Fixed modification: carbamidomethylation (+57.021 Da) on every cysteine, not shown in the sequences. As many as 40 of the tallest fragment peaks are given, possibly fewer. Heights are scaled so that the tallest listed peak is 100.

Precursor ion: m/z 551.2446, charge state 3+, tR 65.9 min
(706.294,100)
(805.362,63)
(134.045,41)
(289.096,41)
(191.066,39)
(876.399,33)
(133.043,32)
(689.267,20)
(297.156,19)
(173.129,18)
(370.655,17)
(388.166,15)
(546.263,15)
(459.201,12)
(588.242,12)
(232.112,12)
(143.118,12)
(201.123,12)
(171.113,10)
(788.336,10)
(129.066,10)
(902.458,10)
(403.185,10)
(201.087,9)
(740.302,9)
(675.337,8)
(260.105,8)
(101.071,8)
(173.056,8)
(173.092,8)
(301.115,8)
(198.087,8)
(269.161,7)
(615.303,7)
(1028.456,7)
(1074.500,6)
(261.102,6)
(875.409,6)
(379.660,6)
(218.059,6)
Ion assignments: y1+ +D 134.045; y2+ +G 191.066; y5+ +RAQ 546.263; y6+ +C 706.294; y7+ +V 805.362; y7++ 403.185; y8+ +A 876.399; b2+ +AG 129.066; b3+ +C 289.096; b4+ +V 388.166; b5+ +A 459.201; b6+ +E 588.242; y2-H2O+ 173.056; y3-H2O+ 301.115; y6-NH3+ 689.267; y7-NH3+ 788.336; a2+ 101.071; a3+ 261.102; int(VA-CO) 143.118; int(VA) 171.113; int(TA) 173.092; int(AE) 201.087; int(GC) 218.059; int(CV-CO) 232.112; int(CV) 260.105; immonium C(cam) 133.043
Interpretation: AGCVAESTAVCRAQGD (confidence 0.99)
Modifications: only the fixed ones
Error: +1.8 ppm
Bond coverage: 11 of 15
Organism: Homo sapiens
Precursor neutral mass: 1650.712 Da
Order taken from the database: A1-G2, S7-T8, R12-Q14

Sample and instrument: The sample was prepared from Homo sapiens. Sample conditions: material: colorectal tissue, microdissected cells (FFPE); clinical group: adenoma. Frag. method: HCD.